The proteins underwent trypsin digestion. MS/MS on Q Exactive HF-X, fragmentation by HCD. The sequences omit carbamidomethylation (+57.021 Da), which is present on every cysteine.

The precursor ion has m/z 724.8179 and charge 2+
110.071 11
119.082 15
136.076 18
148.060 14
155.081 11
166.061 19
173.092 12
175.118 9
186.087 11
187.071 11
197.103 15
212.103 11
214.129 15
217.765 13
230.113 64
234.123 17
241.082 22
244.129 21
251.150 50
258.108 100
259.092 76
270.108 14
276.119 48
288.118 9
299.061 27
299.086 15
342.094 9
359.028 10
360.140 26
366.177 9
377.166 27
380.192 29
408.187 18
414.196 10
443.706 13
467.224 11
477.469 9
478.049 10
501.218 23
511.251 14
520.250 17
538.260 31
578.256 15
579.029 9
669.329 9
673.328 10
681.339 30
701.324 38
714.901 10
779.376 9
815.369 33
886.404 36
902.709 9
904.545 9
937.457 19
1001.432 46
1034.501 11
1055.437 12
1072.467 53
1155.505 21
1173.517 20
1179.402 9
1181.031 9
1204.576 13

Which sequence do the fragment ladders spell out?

The precursor at m/z 724.8179 with charge 2+ has a neutral mass of 1447.621 Da.

y series (read from the C-terminus; start 19.018, water plus a proton):
y1 148.060: +129.042 = E
y2 276.119: +128.059 = Q
y3 377.166: +101.047 = T
What is left from the last y ion to MH+: 1071.46 = an unassigned stretch

b series, read from the N-terminus, starting from a proton (1.007):
b2 251.150: +250.143 = tentatively H + L/I, order unknown
b3 380.192: +129.042 = E
b4 467.224: +87.032 = S
b5 538.260: +71.036 = A
b6 701.324: +163.064 = Y
b7 815.369: +114.045 = N
b8 886.404: +71.035 = A
b9 1001.432: +115.028 = D
b10 1072.467: +71.035 = A
b11 1173.517: +101.050 = T
Mass difference, last b ion to MH+ minus H2O: 257.10 = tentatively A + W, or C(+57.02) + P, or E + Q, order unknown

Combined: [250.143 Da]ESAYNADATQE. These steps give only the mass of each gap.

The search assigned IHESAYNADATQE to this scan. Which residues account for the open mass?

The gap of 250.143 is IH, calculated 250.143.
The peptide's calculated mass is 1447.622 Da.

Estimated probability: 0.99
Peak identities: {"110.07": "immonium H", "136.08": "immonium Y", "148.06": "y1", "155.08": "int AT-18", "173.09": "int AT", "186.09": "int NA", "187.07": "int AD", "212.10": "int TQ-18", "230.11": "int TQ", "251.15": "b2", "258.11": "y2-18", "259.09": "y2-17", "270.11": "int ESA-18", "276.12": "y2", "288.12": "int ESA", "360.14": "y3-17", "377.17": "y3", "380.19": "b3", "408.19": "b7^2+", "443.71": "b8^2+", "467.22": "b4", "501.22": "b9^2+", "520.25": "b5-18", "538.26": "b5", "578.26": "b11-18^2+", "673.33": "a6", "701.32": "b6", "815.37": "b7", "886.40": "b8", "1001.43": "b9", "1055.44": "b10-17", "1072.47": "b10", "1155.51": "b11-18", "1173.52": "b11"}